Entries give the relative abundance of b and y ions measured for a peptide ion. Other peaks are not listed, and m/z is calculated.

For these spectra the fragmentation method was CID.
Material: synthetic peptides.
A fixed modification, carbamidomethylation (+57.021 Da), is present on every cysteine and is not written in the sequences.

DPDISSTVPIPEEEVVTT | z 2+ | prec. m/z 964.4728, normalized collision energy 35
320.182=91 = y3
328.114=176 = b3
419.250=81 = y4
441.198=397 = b4
528.230=396 = b5
548.293=102 = y5
615.262=216 = b6
677.335=245 = y6
716.310=1055 = b7
806.378=206 = y7
815.378=7842 = b8
903.431=6494 = y8
912.431=299 = b9
1016.515=121 = y9
1025.515=6304 = b10
1113.567=10000 = y10
1122.568=114 = b11
1212.636=1357 = y11
1251.610=378 = b12
1313.683=201 = y12
1380.653=106 = b13
1400.716=321 = y13
1487.748=547 = y14
1509.696=278 = b14
1600.832=7 = y15
1608.764=630 = b15
1707.832=837 = b16
1808.880=9 = b17

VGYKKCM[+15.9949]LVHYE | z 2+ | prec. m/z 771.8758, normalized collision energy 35
311.124=1095 = y2
320.160=327 = b3
442.212=214 = b7 2+
448.183=5615 = y3
448.255=5615 = b4
484.204=561 = y7 2+
547.251=792 = y4
548.252=527 = y8 2+
548.288=527 = b9 2+
576.350=1172 = b5
612.299=1942 = y9 2+
616.818=10000 = b10 2+
660.335=860 = y5
693.831=2039 = y10 2+
698.349=6187 = b11 2+
722.342=1749 = y11 2+
736.381=1283 = b6
807.371=484 = y6
883.416=587 = b7
967.401=2227 = y7
996.501=986 = b8
1095.496=7554 = y8
1095.569=7554 = b9
1223.591=252 = y9
1232.628=634 = b10
1395.691=19 = b11

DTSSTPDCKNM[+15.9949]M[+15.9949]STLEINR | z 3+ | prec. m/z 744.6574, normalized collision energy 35
217.082=45 = b2
289.162=161 = y2
304.114=73 = b3
373.214=298 = y6 2+
391.146=64 = b4
402.246=229 = y3
416.730=21 = y7 2+
490.247=83 = y8 2+
492.194=545 = b5
531.289=533 = y4
553.725=40 = b10 2+
563.765=198 = y9 2+
589.246=39 = b6
620.787=116 = y10 2+
627.242=256 = b11 2+
644.373=655 = y5
684.834=199 = y11 2+
700.760=190 = b12 2+
704.273=136 = b7
764.849=663 = y12 2+
794.800=148 = b14 2+
822.363=196 = y13 2+
832.452=389 = y7
851.342=223 = b15 2+
864.304=91 = b8
870.889=10000 = y14 2+
915.863=253 = b16 2+
921.413=1876 = y15 2+
964.929=1133 = y16 2+
972.405=130 = b17 2+
979.488=143 = y8
992.399=106 = b9
1008.445=1236 = y17 2+
1029.427=147 = b18 2+
1106.442=85 = b10
1126.523=34 = y9
1240.566=21 = y10
1253.477=28 = b11
1400.513=5 = b12

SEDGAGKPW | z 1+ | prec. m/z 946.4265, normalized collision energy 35
302.150=850 = y2
332.109=354 = b3
389.130=459 = b4
430.245=784 = y3
460.167=3652 = b5
487.266=828 = y4
517.189=3318 = b6
558.303=430 = y5
615.325=6230 = y6
645.284=10000 = b7
730.352=3005 = y7
742.337=1495 = b8
859.394=66 = y8

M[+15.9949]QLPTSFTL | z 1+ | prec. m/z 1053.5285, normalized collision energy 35
380.218=12 = y3
389.185=931 = b3
467.250=43 = y4
486.238=34 = b4
568.298=74 = y5
587.286=401 = b5
665.350=10000 = y6
674.318=649 = b6
778.435=2350 = y7
821.386=3752 = b7
906.493=53 = y8
922.434=2429 = b8

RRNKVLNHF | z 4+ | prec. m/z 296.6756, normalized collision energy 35
143.089=6 = b3 3+
152.076=2 = y2 2+
157.108=94 = b2 2+
166.086=2240 = y1
209.098=10 = y3 2+
214.130=180 = b3 2+
218.810=2402 = b5 3+
253.150=107 = y6 3+
256.505=435 = b6 3+
265.640=156 = y4 2+
278.177=1997 = b4 2+
291.164=32 = y7 3+
303.145=126 = y2
315.174=235 = y5 2+
327.712=234 = b5 2+
340.205=10000 = b8 3+
343.198=34 = y8 3+
379.221=32 = y6 2+
384.254=117 = b6 2+
417.188=597 = y3
427.252=56 = b3
436.243=61 = y7 2+
441.275=800 = b7 2+
514.293=41 = y8 2+
530.272=401 = y4
629.341=10 = y5